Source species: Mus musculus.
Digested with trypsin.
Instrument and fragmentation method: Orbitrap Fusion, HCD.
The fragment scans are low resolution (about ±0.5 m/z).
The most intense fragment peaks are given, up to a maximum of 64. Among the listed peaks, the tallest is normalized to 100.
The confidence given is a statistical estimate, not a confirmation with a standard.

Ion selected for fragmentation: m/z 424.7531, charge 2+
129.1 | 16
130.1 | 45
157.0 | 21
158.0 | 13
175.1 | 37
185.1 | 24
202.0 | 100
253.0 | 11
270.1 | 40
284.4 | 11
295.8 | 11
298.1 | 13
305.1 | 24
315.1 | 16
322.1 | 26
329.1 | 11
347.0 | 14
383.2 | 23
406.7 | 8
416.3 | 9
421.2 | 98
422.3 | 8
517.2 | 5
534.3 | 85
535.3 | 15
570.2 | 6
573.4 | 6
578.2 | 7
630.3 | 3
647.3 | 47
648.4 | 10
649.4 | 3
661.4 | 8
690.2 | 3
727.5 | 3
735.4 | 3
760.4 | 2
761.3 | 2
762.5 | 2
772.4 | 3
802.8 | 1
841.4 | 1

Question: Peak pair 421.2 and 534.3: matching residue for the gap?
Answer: Difference 113.1, in line with leucine or isoleucine (L/I) (residue mass 113.1).

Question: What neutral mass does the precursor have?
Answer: Neutral mass: 847.492 Da; formula: (m/z − 1.00728) × 2.

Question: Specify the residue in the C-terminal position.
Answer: Arginine (R).

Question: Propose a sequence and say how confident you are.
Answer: SNLLVFR, 99%

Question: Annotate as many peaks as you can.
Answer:
202.0,b2+
421.2,y3+
534.3,y4+
647.3,y5+
175.1,y1+
322.1,y2+
305.1,y2-NH3+
185.1,b2-NH3+
157.0,y1-H2O+
315.1,b3+
535.3,y4+ iso1
298.1,b3-NH3+
648.4,y5+ iso1
422.3,y3+ iso1
517.2,y4-NH3+
630.3,y5-NH3+

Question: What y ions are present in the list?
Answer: y1, y2, y3, y4 and y5.

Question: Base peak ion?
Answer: The identity of the m/z 202.0 peak is b2+: the first 2 residues (SN), charge 1+.

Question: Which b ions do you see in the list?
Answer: b2 and b3.

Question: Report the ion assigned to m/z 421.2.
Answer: m/z 421.2 represents y3+, namely the last 3 residues (VFR), charge 1+.